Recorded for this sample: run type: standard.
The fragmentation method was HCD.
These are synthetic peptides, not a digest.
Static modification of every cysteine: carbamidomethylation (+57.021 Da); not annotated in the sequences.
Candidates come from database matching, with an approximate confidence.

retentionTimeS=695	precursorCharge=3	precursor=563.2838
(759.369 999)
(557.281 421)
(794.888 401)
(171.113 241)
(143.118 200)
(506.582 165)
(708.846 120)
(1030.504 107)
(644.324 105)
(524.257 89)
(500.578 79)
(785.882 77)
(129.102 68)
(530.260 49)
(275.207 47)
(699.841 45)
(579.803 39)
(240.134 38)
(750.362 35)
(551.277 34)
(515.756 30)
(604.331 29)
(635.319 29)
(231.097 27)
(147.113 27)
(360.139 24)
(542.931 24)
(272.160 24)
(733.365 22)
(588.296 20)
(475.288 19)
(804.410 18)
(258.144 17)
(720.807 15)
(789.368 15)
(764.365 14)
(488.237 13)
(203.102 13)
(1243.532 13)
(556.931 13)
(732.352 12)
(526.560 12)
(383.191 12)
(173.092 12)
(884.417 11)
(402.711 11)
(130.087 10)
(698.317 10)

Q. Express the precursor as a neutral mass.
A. Applying (m/z − 1.00728) × 3 yields 1686.830 Da.

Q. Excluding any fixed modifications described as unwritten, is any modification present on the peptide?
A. No modifications to list.

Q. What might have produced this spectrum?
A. VATEEKPEAEEAEKK
Probability correct: 99%

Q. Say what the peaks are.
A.
- 147.113: y1
- 275.207: y2
- 475.288: y4
- 604.331: y5
- 733.365: y6
- 804.410: y7
- 402.711: y7²⁺
- 1030.504: y9
- 515.756: y9²⁺
- 579.803: y10²⁺
- 644.324: y11²⁺
- 708.846: y12²⁺
- 759.369: y13²⁺
- 506.582: y13³⁺
- 794.888: y14²⁺
- 530.260: y14³⁺
- 171.113: b2
- 272.160: b3
- 129.102: y1-H2O
- 130.087: y1-NH3
- 635.319: y11-H2O²⁺
- 699.841: y12-H2O²⁺
- 750.362: y13-H2O²⁺
- 785.882: y14-H2O²⁺
- 383.191: b4-H2O
- 698.317: b13-H2O²⁺
- 143.118: a2
- 557.281: p-H2O³⁺
- 173.092: internal AT
- 203.102: internal TE-CO
- 231.097: internal TE
- 240.134: internal EK-H2O
- 258.144: internal EK
- 360.139: internal TEE
- 488.237: internal TEEK